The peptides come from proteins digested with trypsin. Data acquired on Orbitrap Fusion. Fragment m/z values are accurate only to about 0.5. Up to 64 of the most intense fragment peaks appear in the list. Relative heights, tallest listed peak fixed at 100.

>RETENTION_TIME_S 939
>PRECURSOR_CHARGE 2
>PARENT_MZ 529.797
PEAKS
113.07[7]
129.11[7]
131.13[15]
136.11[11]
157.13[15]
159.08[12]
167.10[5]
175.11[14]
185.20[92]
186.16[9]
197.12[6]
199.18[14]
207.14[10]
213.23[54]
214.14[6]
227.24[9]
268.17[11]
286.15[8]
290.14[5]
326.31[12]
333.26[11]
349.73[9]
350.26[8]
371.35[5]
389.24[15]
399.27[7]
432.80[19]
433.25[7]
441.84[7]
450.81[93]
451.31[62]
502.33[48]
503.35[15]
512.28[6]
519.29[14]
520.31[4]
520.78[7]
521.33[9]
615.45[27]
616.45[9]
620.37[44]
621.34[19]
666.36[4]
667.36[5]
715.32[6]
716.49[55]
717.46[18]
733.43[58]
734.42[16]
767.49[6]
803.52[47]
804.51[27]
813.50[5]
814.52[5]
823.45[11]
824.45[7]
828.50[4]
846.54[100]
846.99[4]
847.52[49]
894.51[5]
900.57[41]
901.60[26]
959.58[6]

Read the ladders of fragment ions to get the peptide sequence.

A precursor at m/z 529.797 with charge 2+ means a neutral mass of 1057.579 Da.

y ladder as read from the C-terminus, with water plus a proton (19.018) as the base:
y1 175.11: +156.09 = R
y2 290.14: +115.03 = D
y3 389.24: +99.10 = V
y4 502.33: +113.09 = L/I
y5 615.45: +113.12 = L/I
y6 716.49: +101.04 = T
y7 803.52: +87.03 = S
y8 900.57: +97.05 = P
Gap from the last y ion to MH+: 158.02 = possibly A + S, or G + T (order not shown)

Result: <158.02>PSTLLVDR, incomplete where a mass is shown. L = Leu or Ile.

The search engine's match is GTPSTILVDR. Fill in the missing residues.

158.02 Da is GT, whose residues add up to 158.069.
Calculated mass 1057.577 Da; observed 1057.579 Da.

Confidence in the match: confident, 99%
Fragment annotation:
| m/z | ion |
|---|---|
| 450.81 | y(8)^2 |
| 716.49 | y(6) |
| 502.33 | y(4) |
| 803.52 | y(7) |
| 900.57 | y(8) |
| 804.51 | y(7) 13C |
| 615.45 | y(5) |
| 901.60 | y(8) 13C |
| 717.46 | y(6) 13C |
| 389.24 | y(3) |
| 157.13 | y(1)-H2O |
| 503.35 | y(4) 13C |
| 131.13 | a(2) |
| 175.11 | y(1) |
| 159.08 | b(2) |
| 616.45 | y(5) 13C |
| 349.73 | y(6)-H2O^2 |
| 441.84 | y(8)-H2O^2 |
| 371.35 | y(3)-H2O |
| 290.14 | y(2) |